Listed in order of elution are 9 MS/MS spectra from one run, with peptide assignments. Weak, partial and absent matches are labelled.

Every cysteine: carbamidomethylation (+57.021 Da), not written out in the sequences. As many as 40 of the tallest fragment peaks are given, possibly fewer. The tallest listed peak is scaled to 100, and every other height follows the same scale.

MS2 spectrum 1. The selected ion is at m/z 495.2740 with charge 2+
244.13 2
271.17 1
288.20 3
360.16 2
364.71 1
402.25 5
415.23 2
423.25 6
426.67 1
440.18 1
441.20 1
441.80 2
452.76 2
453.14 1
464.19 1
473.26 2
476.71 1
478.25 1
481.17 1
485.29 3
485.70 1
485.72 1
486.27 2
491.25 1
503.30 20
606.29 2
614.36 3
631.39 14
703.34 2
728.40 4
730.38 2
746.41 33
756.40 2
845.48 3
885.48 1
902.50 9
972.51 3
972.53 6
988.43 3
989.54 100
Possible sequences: {"SGVDKTNLR": "very high, 99%"}
Theoretical neutral mass: 988.5302 Da; Protein: Magnesium chelatase subunit I (SAMN05444388_10792, A0A1M5QNE8); Order taken from the database: L8-R9
Annotated peaks: precursor = 989.54; y6 = 746.41; y4 = 503.30; y5 = 631.39; y8 = 902.50; y7++ = 423.25; y3 = 402.25; y6-H2O = 728.40; y7 = 845.48; y2 = 288.20; y5-NH3 = 614.36; y4-H2O = 485.29; b3 = 244.13; precursor-H2O++ = 486.27; y8-NH3 = 885.48; y2-NH3 = 271.17; y6-H2O++ = 364.71

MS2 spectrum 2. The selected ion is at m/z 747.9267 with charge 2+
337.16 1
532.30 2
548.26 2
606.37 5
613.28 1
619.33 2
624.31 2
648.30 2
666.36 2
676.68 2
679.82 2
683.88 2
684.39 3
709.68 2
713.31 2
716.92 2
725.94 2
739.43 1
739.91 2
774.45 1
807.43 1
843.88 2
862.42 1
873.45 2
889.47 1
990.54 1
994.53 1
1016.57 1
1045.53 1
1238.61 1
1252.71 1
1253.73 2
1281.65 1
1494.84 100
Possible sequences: {"KNIIHDNKASNLK": "high, 90%"}
Theoretical neutral mass: 1493.8314 Da; Protein: Small ribosomal subunit protein bS20 (rpsT, A5FA35); Order taken from the database: I3-H5, N7-K8, A9-K13
Annotated peaks: precursor = 1494.84; b5 = 606.37; b12-NH3++ = 666.36; y5 = 532.30; y12++ = 683.88; y11 = 1252.71; y7 = 774.45; y8 = 889.47; b9-H2O = 1016.57

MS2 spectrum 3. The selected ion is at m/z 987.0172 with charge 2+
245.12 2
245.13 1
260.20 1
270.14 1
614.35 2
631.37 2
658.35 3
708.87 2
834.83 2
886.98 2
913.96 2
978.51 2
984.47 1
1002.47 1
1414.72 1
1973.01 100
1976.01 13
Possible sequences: {"NSPFLVQTDNSRPQEIK": "high, 90%"}
Theoretical neutral mass: 1972.0014 Da; Protein: Uncharacterized protein (Fjoh_0865, A5FLM0); Order taken from the database: N1-L5, Q7-D9, N10-R12, P13-E15
Annotated peaks: b6 = 658.35; y5 = 614.35; b16++ = 913.96; precursor-NH3++ = 978.51; y2 = 260.20; b9 = 1002.47; b9-H2O = 984.47; y12 = 1414.72

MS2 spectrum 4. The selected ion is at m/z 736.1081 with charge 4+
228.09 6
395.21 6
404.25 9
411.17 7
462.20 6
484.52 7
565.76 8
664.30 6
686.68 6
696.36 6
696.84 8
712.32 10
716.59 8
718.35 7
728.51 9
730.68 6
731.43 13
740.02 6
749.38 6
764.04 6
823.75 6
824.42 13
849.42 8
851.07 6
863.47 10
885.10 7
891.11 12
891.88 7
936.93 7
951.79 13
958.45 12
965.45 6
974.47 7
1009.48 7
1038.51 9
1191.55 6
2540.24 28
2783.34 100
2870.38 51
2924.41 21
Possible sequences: {"ASGGEAFFVKGDSSSASDNKHMVEVAVSK": "high, 90%"}
Theoretical neutral mass: 2940.3924 Da; Protein: NAD(P)-dependent dehydrogenase, short-chain alcohol dehydrogenase family (SAMN05444388_10357, A0A1M5KFU3); Order taken from the database: G3-E5, F7-V9, G11-M22, V23-V25, A26-K29
Annotated peaks: y27 = 2783.34; y28 = 2870.38; y24 = 2540.24; y7 = 731.43; y4 = 404.25; y20++ = 1038.51; y18-H2O++ = 936.93; y28++++ = 718.35; y19++ = 974.47; y23+++ = 823.75; y14-NH3++ = 749.38; y19-H2O++ = 965.45

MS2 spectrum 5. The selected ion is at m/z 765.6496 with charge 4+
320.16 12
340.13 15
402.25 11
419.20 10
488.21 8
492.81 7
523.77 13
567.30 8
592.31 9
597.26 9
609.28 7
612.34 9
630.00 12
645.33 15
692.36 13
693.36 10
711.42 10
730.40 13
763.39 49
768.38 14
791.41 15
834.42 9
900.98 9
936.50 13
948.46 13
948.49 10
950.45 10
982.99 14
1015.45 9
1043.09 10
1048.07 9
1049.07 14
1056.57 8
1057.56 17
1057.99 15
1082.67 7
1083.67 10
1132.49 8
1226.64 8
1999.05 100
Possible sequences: {"INDRIVLSGQYARPTDAQINAATSQTQK": "high, 90%"}
Theoretical neutral mass: 3058.5796 Da; Order taken from the database: I1-I5, L7-Q18, T23-K28
Annotated peaks: b18 = 1999.05; y7 = 763.39; y6 = 692.36; y9 = 948.49; b6 = 711.42; b5 = 612.34; b19-NH3++ = 1048.07; y8 = 834.42; b23-NH3++ = 1226.64; b19++ = 1056.57

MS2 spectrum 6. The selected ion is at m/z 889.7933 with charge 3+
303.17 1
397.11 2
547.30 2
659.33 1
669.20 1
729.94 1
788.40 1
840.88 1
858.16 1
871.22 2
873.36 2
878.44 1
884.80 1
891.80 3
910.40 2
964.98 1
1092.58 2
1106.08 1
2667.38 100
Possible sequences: {"RLIYDQSELITNEANYKEAIQR": "low, 60%"}
Annotated peaks: precursor = 2667.38; y9 = 1092.58; y11-H2O++ = 659.33; b13++ = 788.40

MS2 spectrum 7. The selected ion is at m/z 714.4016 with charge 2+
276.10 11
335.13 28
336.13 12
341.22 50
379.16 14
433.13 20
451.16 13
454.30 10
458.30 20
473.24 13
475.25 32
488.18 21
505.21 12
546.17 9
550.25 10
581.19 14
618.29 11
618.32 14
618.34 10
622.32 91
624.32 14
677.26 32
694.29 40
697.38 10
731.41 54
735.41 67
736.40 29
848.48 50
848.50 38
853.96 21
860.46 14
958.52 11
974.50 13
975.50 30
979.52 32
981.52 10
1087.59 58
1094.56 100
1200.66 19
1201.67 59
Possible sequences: {"NIILNEICPTIK": "very high, 99%"}
Theoretical neutral mass: 1426.7854 Da; Protein: Phenylacetate-CoA ligase (SAMN05444388_101906, A0A1M5HL63); Order taken from the database: N1-I2, P9-K12
Annotated peaks: y9 = 1087.59; y6 = 731.41; b3 = 341.22; y4 = 458.30; y10 = 1200.66; y7 = 860.46; y5 = 618.32; y8 = 974.50; b4 = 454.30; b6 = 697.38
Apparently also in the isolation window: NGYDMLIFQAEK (2+), giving b3 = 335.13; y4 = 475.25; y5 = 622.32; b6 = 694.29; y6 = 735.41; y7 = 848.48; y8 = 979.52

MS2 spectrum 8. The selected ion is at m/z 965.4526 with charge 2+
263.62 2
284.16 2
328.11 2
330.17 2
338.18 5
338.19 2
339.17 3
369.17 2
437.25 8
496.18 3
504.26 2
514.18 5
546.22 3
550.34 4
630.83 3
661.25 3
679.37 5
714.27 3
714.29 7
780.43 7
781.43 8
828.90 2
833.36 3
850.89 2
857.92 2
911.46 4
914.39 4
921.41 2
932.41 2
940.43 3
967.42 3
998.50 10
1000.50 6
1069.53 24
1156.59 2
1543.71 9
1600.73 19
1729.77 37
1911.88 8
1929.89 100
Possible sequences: {"TVEGPDDFASMTEIVYR": "very high, 99%"}
Theoretical neutral mass: 1928.8826 Da; Protein: UvrABC system protein C (uvrC, A5FM03); Order taken from the database: T1-V2, P5-D7, Y16-R17
Annotated peaks: precursor = 1929.89; y15 = 1729.77; y9 = 1069.53; y14 = 1600.73; y8 = 998.50; y13 = 1543.71; y3 = 437.25; b7 = 714.29; y6 = 780.43; y5 = 679.37; y2 = 338.18; b9-H2O = 914.39; y7 = 911.46; y4 = 550.34; internal PDDFA = 546.22; b3 = 330.17; b9 = 932.41

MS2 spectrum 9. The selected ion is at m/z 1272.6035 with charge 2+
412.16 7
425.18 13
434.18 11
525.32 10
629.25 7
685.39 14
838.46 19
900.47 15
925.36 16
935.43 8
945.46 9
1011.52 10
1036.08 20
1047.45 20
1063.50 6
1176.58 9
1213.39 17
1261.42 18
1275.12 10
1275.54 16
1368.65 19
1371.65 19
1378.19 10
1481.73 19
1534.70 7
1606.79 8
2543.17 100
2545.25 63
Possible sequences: {"NYFYYLAQIEDNDGSNITYLK": "high, 90%"}
Theoretical neutral mass: 2543.1856 Da; Protein: Uncharacterized protein (Fjoh_1486, A5FJV6); Order taken from the database: N1-F3, Y4-A7, E10-N12, D13-G14, S15-K21
Annotated peaks: y12 = 1368.65; y13 = 1481.73; y7 = 838.46; b3 = 425.18; b9 = 1176.58; b7 = 935.43; b12 = 1534.70; b8 = 1063.50

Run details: Organism(s): Flavobacterium johnsoniae. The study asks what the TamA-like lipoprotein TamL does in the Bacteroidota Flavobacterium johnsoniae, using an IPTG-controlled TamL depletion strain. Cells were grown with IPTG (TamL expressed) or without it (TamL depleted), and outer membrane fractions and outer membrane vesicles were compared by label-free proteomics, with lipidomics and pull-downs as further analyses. The sample: medium: CYE medium. Enzymatic digestion was performed using trypsin. MS instrument: timsTOF Pro.